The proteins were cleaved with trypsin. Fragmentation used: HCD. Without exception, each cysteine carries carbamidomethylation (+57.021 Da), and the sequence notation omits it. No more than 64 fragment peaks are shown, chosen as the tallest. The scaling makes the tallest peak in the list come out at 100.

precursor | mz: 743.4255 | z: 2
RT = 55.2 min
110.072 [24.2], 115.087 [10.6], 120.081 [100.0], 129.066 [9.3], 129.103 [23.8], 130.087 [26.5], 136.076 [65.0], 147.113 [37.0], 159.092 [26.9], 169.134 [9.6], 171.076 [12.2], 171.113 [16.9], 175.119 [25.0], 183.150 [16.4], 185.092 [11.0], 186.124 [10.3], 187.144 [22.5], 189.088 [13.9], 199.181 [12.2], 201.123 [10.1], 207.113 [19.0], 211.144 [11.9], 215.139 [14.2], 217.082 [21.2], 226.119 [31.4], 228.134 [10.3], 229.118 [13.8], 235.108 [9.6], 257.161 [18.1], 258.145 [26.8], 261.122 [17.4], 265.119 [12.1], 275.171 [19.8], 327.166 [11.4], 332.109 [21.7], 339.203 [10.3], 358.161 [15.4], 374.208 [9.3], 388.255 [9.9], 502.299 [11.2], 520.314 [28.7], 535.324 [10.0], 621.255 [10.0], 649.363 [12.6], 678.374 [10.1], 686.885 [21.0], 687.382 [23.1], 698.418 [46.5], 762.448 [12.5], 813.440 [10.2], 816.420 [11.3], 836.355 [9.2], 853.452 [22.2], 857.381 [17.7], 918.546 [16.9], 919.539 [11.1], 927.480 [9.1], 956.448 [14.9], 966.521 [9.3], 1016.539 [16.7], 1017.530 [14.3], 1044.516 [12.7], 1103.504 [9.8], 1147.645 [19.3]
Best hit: LPQTQGVLNFIQK
ID confidence: 99%
Molecular formula: C68H112N18O19
Bond coverage: 10 of 12
Measured neutral mass: 1484.836 Da
Matched peaks: {"imm. F": 120.08, "y_1": 147.11, "y_2-NH3": 258.15, "y_1-NH3": 130.09, "y_1-H2O": 129.10, "y_12++ iso1": 687.38, "y_12++": 686.89, "y_2": 275.17, "y_10": 1147.65, "y_2-H2O": 257.16, "y_8": 918.55, "a_2": 183.15, "y_5": 649.36, "y_6": 762.45, "b_2": 211.14, "PQT internal": 327.17, "b_3": 339.20, "y_12-NH3++": 678.37, "y_4": 535.32, "y_3": 388.26}
Apparently also in the isolation window: YEAGDHLAVFPTNDPVLVDR (3+, m/z 743.37): y_1 175.12, y_4 502.30, y_6 698.42, b_8 857.38, b_9 956.45